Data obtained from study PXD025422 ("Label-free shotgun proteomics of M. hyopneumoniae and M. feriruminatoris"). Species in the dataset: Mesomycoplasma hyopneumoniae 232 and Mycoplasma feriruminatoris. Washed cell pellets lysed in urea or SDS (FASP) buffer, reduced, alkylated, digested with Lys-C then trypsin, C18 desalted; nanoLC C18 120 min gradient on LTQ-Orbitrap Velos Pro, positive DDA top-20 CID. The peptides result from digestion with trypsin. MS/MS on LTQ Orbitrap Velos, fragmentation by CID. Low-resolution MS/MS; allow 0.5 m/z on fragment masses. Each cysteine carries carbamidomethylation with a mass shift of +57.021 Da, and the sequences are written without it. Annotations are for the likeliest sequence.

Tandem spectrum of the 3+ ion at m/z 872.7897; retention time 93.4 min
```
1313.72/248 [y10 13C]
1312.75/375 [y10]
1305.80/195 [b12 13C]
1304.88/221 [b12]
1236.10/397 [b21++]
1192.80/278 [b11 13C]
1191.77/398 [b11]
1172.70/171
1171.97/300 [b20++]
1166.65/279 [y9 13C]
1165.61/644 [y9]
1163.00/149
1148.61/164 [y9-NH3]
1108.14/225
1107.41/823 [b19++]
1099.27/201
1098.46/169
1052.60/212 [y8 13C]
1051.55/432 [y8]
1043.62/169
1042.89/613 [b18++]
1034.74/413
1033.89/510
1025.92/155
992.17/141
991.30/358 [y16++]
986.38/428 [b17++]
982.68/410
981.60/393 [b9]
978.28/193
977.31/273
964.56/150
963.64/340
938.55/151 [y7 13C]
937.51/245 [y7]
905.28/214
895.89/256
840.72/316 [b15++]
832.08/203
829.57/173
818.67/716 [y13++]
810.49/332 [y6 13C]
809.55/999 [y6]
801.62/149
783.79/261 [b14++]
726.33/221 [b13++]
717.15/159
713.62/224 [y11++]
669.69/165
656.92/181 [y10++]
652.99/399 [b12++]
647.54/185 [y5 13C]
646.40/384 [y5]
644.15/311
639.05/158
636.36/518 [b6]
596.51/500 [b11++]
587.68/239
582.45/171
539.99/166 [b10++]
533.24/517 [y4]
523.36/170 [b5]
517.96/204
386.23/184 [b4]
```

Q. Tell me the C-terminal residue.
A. That is lysine (K).

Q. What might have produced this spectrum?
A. ISNAHIPFTPILFNNQYLEEQK [0.99]